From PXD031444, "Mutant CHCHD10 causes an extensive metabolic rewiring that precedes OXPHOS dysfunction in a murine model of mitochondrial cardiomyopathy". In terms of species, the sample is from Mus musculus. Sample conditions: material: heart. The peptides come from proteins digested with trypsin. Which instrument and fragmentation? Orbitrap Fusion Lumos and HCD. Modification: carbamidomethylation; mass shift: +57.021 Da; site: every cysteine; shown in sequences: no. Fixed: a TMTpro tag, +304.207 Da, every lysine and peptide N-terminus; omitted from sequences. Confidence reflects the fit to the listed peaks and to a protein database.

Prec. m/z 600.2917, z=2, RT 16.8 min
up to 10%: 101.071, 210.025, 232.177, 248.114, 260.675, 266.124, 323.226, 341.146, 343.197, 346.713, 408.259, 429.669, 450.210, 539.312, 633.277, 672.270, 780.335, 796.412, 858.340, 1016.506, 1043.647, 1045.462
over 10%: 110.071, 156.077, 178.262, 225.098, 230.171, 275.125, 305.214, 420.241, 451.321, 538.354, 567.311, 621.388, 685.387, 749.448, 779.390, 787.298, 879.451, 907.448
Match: DFPDQHH
Confidence: 0.99
PTMs: only the fixed ones; Monoisotopic mass: 1198.5692 Da; Precursor mass error: -0.3 ppm; Residues the ladder does not order: P3-D4
Annotated peaks: {"101.07": "Imm-Q", "110.07": "Imm-H", "156.08": "y1", "266.12": "int QH", "275.13": "y2-H2O", "305.21": "intact tag", "341.15": "int PDQ", "420.24": "b1", "539.31": "a2", "567.31": "b2", "633.28": "y5", "779.39": "b4", "780.34": "y6", "879.45": "a5", "907.45": "b5"}